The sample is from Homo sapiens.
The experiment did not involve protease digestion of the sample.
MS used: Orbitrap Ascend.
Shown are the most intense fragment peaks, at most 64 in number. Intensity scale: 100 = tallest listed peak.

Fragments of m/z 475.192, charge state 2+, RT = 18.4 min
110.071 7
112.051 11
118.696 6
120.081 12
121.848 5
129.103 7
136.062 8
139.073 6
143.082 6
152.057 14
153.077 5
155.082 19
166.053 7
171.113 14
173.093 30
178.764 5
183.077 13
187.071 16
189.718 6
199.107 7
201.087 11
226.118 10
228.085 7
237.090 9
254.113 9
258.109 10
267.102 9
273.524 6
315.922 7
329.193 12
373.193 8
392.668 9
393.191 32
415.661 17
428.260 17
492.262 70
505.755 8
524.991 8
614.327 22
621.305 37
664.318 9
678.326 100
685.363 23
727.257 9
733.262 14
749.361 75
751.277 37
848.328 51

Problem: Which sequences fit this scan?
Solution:
1) TPSMEHTM(ox) - 0.90

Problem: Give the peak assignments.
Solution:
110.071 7 immonium H
112.051 11 unassigned
118.696 6 unassigned
120.081 12 unassigned
121.848 5 unassigned
129.103 7 unassigned
136.062 8 unassigned
139.073 6 unassigned
143.082 6 unassigned
152.057 14 unassigned
153.077 5 unassigned
155.082 19 unassigned
166.053 7 y1
171.113 14 a2
173.093 30 unassigned
178.764 5 unassigned
183.077 13 unassigned
187.071 16 unassigned
189.718 6 unassigned
199.107 7 b2
201.087 11 unassigned
226.118 10 unassigned
228.085 7 unassigned
237.090 9 unassigned
254.113 9 unassigned
258.109 10 unassigned
267.102 9 y2
273.524 6 unassigned
315.922 7 unassigned
329.193 12 unassigned
373.193 8 unassigned
392.668 9 b7^2
393.191 32 unassigned
415.661 17 y7-18^2
428.260 17 unassigned
492.262 70 unassigned
505.755 8 unassigned
524.991 8 unassigned
614.327 22 unassigned
621.305 37 unassigned
664.318 9 unassigned
678.326 100 unassigned
685.363 23 unassigned
727.257 9 unassigned
733.262 14 y6-18
749.361 75 unassigned
751.277 37 y6
848.328 51 y7